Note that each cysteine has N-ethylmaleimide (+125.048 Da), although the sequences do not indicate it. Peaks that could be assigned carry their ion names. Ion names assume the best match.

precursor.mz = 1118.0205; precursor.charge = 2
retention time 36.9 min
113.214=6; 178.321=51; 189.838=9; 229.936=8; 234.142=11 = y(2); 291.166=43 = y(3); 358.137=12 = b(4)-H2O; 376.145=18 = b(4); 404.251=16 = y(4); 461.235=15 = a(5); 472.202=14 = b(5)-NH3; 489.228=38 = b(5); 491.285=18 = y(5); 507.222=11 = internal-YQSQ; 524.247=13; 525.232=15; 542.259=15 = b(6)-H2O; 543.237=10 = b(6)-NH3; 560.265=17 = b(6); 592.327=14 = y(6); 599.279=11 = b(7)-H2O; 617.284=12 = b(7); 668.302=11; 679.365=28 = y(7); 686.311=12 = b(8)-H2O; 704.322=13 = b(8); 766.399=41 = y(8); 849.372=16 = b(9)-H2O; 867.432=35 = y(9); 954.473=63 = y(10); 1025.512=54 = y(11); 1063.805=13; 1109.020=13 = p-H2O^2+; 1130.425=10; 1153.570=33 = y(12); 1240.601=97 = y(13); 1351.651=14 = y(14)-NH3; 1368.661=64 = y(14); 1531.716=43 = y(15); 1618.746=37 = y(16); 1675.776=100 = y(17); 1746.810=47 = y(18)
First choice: SSSNLAGSYQSQASTSSTSLGSK
Reliability: 99%
Chemical formula: C89H147N27O40 | Intensity explained: 88% | Bonds covered: 18 of 22 | Order not shown by the fragments: S1-N4, S22-K23

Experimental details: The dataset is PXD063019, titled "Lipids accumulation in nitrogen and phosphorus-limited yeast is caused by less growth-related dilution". The study covers Yarrowia lipolytica and Rhodotorula toruloides. Sample conditions: strain: IFO0880; material: cells; method: label-free data-dependent acquisition, Orbitrap Fusion Lumos. The digest was prepared with trypsin. These are HCD spectra.